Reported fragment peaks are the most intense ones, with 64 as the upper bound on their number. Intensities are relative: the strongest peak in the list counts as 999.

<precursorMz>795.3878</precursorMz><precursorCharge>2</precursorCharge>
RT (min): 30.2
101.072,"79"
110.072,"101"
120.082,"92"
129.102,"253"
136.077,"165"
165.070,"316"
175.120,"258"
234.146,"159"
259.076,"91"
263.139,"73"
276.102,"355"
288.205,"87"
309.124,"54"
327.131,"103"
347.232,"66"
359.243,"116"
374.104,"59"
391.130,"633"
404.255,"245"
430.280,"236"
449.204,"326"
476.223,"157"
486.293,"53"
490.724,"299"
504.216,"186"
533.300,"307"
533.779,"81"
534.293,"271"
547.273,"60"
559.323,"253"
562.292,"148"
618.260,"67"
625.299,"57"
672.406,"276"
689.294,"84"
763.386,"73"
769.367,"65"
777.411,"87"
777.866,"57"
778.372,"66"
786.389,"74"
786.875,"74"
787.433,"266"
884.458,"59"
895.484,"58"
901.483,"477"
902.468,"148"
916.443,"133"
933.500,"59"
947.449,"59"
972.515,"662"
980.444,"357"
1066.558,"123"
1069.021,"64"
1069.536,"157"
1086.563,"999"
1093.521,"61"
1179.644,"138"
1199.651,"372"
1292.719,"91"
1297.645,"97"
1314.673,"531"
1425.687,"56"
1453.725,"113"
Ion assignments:
ion	m/z
y1	175.120
y2	288.205
y3	359.243
y4	430.280
y5	559.323
y6	672.406
y7	787.433
y8	901.483
y9	972.515
y10	1086.563
y11	1199.651
y12	1314.673
b2	276.102
b3	391.130
b4	504.216
b5	618.260
b6	689.294
y8-NH3	884.458
y10-NH3	1069.536
y12-NH3	1297.645
b2-NH3	259.076
b3-CH4SO	327.131
b3-NH3	374.104
b6-CH4SO	625.299
a4	476.223
parent-CH4SO^2	763.386
parent-H2O^2	786.389
parent-NH3^2	786.875
imm. Q	101.072
ID: M(+15.99)QDLNANDIEAAIR
Estimated confidence: confident, 99%
Alternatives: none in contention
Modified residues: oxidation on M1
Precursor mass error: +6.0 ppm
Bonds covered: 12 of 13
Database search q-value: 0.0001
Measured neutral mass: 1588.761 Da
Stretches of unproven order: M1-Q2

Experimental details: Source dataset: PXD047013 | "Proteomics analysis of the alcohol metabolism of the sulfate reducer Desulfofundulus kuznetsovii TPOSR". Derived from Desulfofundulus sp. TPOSR. Sample details: strain: TPOSR (DSM 110707); genome: GCF_011393055.1; material: cells; treatment: lactate (20 mM) as electron donor; time: mid-exponential phase. Protease for the digest: trypsin. MS instrument: Orbitrap Exploris 480 | fragmentation: HCD.